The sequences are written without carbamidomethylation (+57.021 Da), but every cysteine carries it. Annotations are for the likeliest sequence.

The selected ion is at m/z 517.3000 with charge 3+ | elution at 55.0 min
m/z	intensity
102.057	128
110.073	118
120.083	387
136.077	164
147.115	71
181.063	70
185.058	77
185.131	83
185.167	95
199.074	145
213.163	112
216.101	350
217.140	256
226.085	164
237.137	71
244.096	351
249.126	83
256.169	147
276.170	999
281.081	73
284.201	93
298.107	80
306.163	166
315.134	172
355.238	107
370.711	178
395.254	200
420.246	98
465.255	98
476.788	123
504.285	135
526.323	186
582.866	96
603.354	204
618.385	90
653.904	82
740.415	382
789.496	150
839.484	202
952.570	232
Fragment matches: 276.17: y2; 740.42: y6; 244.10: b2; 216.10: a2; 952.57: y8; 603.35: y5; 839.48: y7; 526.32: y9++; 370.71: y6++; 315.13: b3; 226.09: b2-H2O; 256.17: int. AAL; 504.29: y4; 102.06: imm(E); 476.79: y8++; 110.07: imm(H); 213.16: int. LV; 355.24: int. AALV; 420.25: y7++; 465.26: int. HVID; 582.87: y10++; 185.17: int. LV-CO; 284.20: int. ALV; 618.39: y11++; 185.13: int. AL; 653.90: y12++; 298.11: b3-NH3; 237.14: int. VH
Proposed sequence: NEAALVLVHVIDTR
Estimated probability: 0.99
Calculated mass: 1548.8624 Da | Mass error: +10.2 ppm | Intensity explained: 74% | Neutral mass: 1548.878 Da

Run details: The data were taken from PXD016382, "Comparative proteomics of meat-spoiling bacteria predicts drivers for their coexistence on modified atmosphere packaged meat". Experimental condition: material: bacterial cells; medium: meat simulation medium; time: exponential growth phase. Digestion protease: trypsin. MS/MS on Q Exactive HF-X, fragmentation by HCD.